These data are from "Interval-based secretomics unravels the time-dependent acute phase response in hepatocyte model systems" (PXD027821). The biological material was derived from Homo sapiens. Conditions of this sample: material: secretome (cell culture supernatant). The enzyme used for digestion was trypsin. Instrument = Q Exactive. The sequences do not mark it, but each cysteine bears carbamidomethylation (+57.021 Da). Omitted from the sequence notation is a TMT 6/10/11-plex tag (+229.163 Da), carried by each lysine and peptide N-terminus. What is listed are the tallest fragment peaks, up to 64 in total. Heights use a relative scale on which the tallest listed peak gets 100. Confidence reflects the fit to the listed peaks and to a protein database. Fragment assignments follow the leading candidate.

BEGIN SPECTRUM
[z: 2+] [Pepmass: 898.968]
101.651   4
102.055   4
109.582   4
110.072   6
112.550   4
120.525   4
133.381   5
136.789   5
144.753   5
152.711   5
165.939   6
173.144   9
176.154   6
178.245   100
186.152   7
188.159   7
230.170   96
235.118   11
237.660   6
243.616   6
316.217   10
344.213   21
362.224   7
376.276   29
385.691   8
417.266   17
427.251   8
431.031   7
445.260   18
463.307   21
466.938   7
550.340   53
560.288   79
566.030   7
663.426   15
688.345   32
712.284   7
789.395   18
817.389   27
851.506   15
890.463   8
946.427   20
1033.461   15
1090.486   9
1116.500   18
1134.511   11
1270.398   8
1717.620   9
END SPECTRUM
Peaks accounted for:
| m/z | ion |
|---|---|
| 230.170 | intact tag |
| 560.288 | b3 |
| 550.340 | y3 |
| 688.345 | b4 |
| 376.276 | y1 |
| 817.389 | b5 |
| 463.307 | y2 |
| 344.213 | b1 |
| 946.427 | b6 |
| 1116.500 | b8-H2O |
| 789.395 | a5 |
| 445.260 | b2 |
| 417.266 | a2 |
| 663.426 | y4 |
| 1033.461 | b7 |
| 851.506 | y6 |
| 1134.511 | b8 |
| 316.217 | a1 |
| 890.463 | parent-NH3^2 |
| 427.251 | b2-H2O |
| 102.055 | imm(E) |
Top hit: NTDQEESTISSK - 99%
Mods: only the fixed ones; Elemental formula: C68[13C]8H127N17[15N]2O30; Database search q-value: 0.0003; From protein: Aprataxin and PNK-like factor (APLF, Q8IW19); Species: Homo sapiens; Neutral mass: 1795.921 Da; Order not fixed by the main ion series: none